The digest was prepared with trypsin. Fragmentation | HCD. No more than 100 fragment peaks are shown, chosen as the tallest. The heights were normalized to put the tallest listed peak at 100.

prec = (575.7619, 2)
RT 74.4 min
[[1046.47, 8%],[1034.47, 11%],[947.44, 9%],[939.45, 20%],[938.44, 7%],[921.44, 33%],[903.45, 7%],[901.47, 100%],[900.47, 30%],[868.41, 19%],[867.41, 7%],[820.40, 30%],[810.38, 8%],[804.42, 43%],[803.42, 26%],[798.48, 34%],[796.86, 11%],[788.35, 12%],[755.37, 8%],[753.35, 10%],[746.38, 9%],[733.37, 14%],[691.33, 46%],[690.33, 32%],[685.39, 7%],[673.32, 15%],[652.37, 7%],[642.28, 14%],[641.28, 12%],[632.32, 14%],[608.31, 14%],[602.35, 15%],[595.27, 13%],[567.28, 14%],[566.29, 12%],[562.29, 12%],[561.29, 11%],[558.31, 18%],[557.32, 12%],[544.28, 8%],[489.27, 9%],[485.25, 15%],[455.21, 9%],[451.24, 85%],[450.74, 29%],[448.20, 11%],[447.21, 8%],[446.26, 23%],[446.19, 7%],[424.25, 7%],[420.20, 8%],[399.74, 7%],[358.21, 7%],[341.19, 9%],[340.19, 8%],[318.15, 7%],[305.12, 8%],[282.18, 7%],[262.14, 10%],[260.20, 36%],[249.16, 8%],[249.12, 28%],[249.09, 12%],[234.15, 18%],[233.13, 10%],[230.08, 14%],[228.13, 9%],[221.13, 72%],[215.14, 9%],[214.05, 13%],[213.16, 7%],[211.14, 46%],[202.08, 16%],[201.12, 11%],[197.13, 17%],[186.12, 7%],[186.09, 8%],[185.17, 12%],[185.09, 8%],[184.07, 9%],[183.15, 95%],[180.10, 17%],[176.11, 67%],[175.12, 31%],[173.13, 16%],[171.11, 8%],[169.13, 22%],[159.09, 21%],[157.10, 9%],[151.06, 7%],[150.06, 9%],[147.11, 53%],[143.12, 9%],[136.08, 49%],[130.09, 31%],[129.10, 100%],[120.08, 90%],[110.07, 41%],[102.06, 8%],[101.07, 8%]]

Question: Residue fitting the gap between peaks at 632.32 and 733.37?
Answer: Delta = 101.05; match: threonine (T) (residue mass 101.05).

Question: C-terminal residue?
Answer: R, arginine.

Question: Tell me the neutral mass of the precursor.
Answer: The neutral mass is 1149.509 Da, from (m/z − 1.00728) × 2.

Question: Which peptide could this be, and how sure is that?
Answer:
* NDTSTFYFR - almost certain

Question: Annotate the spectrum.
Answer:
* 120.08 = immonium F
* 136.08 = immonium Y
* 921.44 = y7
* 175.12 = y1
* 820.40 = y6
* 202.08 = a2
* 485.25 = y3
* 733.37 = y5
* 230.08 = b2
* 632.32 = y4
Another precursor seems to contribute: FTPLEDGELK/2 at m/z 574.80, with y1 147.11, b2 249.12, y2 260.20, y4 446.26, y5 561.29, y6 690.33, y7 803.42, y8 900.47